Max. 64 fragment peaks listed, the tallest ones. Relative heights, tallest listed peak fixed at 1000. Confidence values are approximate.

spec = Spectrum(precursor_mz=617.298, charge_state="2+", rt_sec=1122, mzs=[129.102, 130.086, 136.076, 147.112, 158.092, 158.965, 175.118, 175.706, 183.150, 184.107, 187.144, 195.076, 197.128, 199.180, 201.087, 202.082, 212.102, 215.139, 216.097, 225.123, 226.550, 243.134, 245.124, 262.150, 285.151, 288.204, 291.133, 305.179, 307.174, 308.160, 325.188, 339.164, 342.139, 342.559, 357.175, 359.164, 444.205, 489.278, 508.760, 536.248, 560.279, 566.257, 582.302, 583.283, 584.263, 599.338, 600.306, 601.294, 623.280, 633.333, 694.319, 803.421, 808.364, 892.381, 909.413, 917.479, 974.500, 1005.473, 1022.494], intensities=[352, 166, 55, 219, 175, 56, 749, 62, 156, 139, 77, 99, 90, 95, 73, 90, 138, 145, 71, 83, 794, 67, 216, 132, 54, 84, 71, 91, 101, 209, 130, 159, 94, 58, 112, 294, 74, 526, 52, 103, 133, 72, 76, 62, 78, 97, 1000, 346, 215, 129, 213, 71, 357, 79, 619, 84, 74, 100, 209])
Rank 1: NPLTNASC[Carbamidomethyl]AGTK
Reliability: 99%
Mods: carbamidomethylation on C8
Marked peaks:
y(1): 147.112
y(3): 305.179
y(5): 536.248
y(6): 623.280
y(7): 694.319
y(8): 808.364
y(9): 909.413
y(10): 1022.494
y(11)++: 560.279
b(2): 212.102
b(3): 325.188
y(1)-H2O: 129.102
y(1)-NH3: 130.086
y(9)-NH3: 892.381
y(10)-NH3: 1005.473
b(2)-NH3: 195.076
b(3)-H2O: 307.174
b(3)-NH3: 308.160
a(2): 184.107

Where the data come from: Sample details: material: tomb wall material. The proteins were cleaved with trypsin. Source instrument: Orbitrap Exploris 480.